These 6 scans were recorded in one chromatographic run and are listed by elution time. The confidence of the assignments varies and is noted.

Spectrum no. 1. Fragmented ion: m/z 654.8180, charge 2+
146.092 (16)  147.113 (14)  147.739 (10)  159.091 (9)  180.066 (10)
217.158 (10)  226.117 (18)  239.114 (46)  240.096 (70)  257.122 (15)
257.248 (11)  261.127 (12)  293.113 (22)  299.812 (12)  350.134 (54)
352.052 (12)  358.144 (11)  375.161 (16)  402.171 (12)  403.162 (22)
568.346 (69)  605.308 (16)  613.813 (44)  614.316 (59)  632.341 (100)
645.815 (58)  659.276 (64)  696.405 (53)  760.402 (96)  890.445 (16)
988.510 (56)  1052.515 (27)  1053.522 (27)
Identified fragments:
m/z 147.113: y1
m/z 632.341: y5
m/z 760.402: y7
m/z 1052.515: y9
m/z 257.122: b2
m/z 568.346: y5-CH4SO
m/z 696.405: y7-CH4SO
m/z 988.510: y9-CH4SO
m/z 239.114: b2-H2O
m/z 240.096: b2-NH3
m/z 402.171: b3-H2O
m/z 403.162: b3-NH3
m/z 659.276: b6-H2O
m/z 645.815: precursor-H2O^2+
m/z 226.117: int(PQ)
m/z 261.127: int(M[Oxidation]L)
m/z 293.113: int(YE)
m/z 350.134: int(YEG)
m/z 1053.522: y9 M+1
What it could be:
* QQYEGAPQM[Oxidation]LK (90%)
Backbone bonds with an ion: 4 of 10; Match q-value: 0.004; Stretches of unproven order: Y3-E4, G5-A6, P7-L10

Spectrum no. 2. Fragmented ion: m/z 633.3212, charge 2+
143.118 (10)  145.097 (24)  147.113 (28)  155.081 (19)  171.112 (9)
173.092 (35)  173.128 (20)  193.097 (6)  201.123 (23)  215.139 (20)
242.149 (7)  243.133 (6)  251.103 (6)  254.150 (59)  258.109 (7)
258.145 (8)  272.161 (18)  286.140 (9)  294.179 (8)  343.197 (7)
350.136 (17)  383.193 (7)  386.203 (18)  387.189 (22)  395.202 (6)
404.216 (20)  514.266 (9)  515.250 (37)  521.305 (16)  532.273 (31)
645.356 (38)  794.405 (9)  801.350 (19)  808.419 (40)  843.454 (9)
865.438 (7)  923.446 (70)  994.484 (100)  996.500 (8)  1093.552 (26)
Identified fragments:
m/z 147.113: y1
m/z 404.216: y3
m/z 532.273: y4
m/z 645.356: y5
m/z 808.419: y6
m/z 923.446: y7
m/z 994.484: y8
m/z 1093.552: y9
m/z 173.092: b2
m/z 272.161: b3
m/z 343.197: b4
m/z 258.145: y2-H2O
m/z 386.203: y3-H2O
m/z 387.189: y3-NH3
m/z 514.266: y4-H2O
m/z 515.250: y4-NH3
m/z 155.081: b2-H2O
m/z 254.150: b3-H2O
m/z 145.097: a2
m/z 143.118: int(VA-CO)
m/z 171.112: int(VA)
m/z 173.128: int(TV-CO)
m/z 201.123: int(TV)
m/z 242.149: int(IQ)
m/z 258.109: int(QE)
m/z 286.140: int(VAD)
m/z 350.136: int(ADY)
What it could be:
* ATVADYIQQEK (99%)
Backbone bonds with an ion: 8 of 10; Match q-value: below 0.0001; Protein: NmrA-like domain-containing protein (Bd2669, Q6MJU9); Stretches of unproven order: A1-T2, Q9-E10

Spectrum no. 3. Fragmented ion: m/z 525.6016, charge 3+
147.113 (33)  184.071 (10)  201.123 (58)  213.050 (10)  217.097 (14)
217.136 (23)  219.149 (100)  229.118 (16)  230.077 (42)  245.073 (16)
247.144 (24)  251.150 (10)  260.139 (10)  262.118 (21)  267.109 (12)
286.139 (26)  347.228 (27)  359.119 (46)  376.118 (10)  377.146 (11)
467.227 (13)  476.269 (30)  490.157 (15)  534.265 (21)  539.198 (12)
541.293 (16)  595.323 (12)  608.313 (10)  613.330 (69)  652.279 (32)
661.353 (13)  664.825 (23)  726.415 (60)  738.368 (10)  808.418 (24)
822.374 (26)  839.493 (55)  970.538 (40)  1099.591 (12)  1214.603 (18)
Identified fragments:
m/z 147.113: y1
m/z 347.228: y3
m/z 476.269: y4
m/z 613.330: y5
m/z 726.415: y6
m/z 839.493: y7
m/z 970.538: y8
m/z 1099.591: y9
m/z 1214.603: y10
m/z 664.825: y11^2+
m/z 738.368: y12^2+
m/z 247.144: b2
m/z 595.323: y5-H2O
m/z 541.293: y9-H2O^2+
m/z 219.149: a2
m/z 201.123: int(SL)
m/z 230.077: int(ND)
m/z 251.150: int(LH)
m/z 262.118: int(FN)
m/z 267.109: int(HE)
m/z 359.119: int(NDE)
m/z 376.118: int(DEM)
m/z 377.146: int(FND)
m/z 467.227: int(LHES)
m/z 490.157: int(NDEM)
What it could be:
* VFNDEMLLHESLK (99%)
Backbone bonds with an ion: 11 of 12; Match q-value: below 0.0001; Stretches of unproven order: S11-L12

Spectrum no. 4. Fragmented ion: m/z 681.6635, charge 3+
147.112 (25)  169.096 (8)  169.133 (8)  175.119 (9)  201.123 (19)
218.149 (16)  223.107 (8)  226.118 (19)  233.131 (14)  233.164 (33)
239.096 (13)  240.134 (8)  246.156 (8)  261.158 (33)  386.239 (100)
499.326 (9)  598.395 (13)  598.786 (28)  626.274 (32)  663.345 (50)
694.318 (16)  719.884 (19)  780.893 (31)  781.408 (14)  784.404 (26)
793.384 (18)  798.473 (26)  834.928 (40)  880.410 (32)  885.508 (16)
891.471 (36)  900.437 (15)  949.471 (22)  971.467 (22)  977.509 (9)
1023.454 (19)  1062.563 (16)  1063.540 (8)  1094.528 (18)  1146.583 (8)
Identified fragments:
m/z 147.112: y1
m/z 218.149: y2
m/z 386.239: y4
m/z 499.326: y5
m/z 598.395: y6
m/z 201.123: y2-NH3
m/z 223.107: a2
m/z 240.134: int(PAA)
What it could be:
* YSTAAGM[Oxidation]SIGIDDM[Oxidation]VIPAAK (90%)
Backbone bonds with an ion: 5 of 19; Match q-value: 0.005; Protein: DNA-directed RNA polymerase subunit beta' (rpoC, Q6MJ10); Stretches of unproven order: Y1-M14, P17-A18
Likely co-fragmented peptide: GVLAVEHNELVSVDFNGNK, charge 3, m/z 681.02; its peaks: y6 694.318, y7 793.384, y8 880.410, b9 949.471, b10 1062.563

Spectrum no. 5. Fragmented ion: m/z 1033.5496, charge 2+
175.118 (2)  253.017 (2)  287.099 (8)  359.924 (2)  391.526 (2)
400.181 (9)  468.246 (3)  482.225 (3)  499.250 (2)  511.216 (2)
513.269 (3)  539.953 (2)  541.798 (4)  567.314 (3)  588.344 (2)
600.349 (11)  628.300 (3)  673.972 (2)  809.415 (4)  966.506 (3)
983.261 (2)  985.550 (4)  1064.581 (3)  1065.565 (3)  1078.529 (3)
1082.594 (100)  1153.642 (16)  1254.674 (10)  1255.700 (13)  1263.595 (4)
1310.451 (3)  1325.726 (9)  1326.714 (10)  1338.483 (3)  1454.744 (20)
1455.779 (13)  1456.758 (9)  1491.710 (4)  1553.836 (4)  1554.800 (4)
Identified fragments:
m/z 175.118: y1
m/z 588.344: y6
m/z 985.550: y11
m/z 1082.594: y12
m/z 541.798: y12^2+
m/z 1153.642: y13
m/z 1254.674: y14
m/z 1325.726: y15
m/z 1454.744: y16
m/z 1553.836: y17
m/z 400.181: b4
m/z 513.269: b5
m/z 1064.581: y12-H2O
m/z 1065.565: y12-NH3
m/z 966.506: b10-H2O
m/z 287.099: int(DGN)
What it could be:
* IDGNLVEATAPPAGTAAAIASR (90%)
Backbone bonds with an ion: 10 of 21; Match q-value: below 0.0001; Protein: Type IV-A pilus assembly ATPase PilB (B9G79_11295, A0A1Z3N9H4); Stretches of unproven order: I1-N4, P12-A16, A17-S21

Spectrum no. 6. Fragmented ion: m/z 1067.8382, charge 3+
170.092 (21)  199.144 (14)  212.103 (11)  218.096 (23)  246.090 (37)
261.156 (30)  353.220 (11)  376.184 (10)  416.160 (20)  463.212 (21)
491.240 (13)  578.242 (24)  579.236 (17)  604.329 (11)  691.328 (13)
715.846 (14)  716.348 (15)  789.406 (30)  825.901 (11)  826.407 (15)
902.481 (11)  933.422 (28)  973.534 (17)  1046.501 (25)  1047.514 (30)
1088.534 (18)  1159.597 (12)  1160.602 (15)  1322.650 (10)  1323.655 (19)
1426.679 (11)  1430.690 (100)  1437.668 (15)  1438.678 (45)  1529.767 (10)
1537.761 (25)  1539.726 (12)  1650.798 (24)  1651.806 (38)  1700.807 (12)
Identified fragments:
m/z 491.240: y4
m/z 604.329: y5
m/z 789.406: y7
m/z 902.481: y8
m/z 973.534: y9
m/z 1088.534: y10
m/z 1430.690: y13
m/z 715.846: y13^2+
m/z 1529.767: y14
m/z 1426.679: y27-NH3^2+
m/z 933.422: b9-H2O
m/z 716.348: y13^2+ M+1
What it could be:
* SMNSLGTM[Oxidation]LTGAYTEVVPNMDALGQLGMQR (45%)
* SM[Oxidation]NSLGTMLTGAYTEVVPNMDALGQLGMQR (40%)
Protein: Chemotaxis protein (B9G79_09725, A0A1Z3N8P6)
Likely co-fragmented peptide: NMSTYVDYIINQIDSDNK, charge 2, m/z 1066.99; its peaks: b2 246.090, y2 261.156, y3 376.184, y4 463.212, y5 578.242, y6 691.328, y10 1159.597

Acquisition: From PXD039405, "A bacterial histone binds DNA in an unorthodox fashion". Experimental condition: organism: Bdellovibrio bacteriovorus; material: cells; extract: whole cell extract; method: Q Exactive, HCD, 120 min gradient. The enzyme used for digestion was trypsin. These are HCD spectra.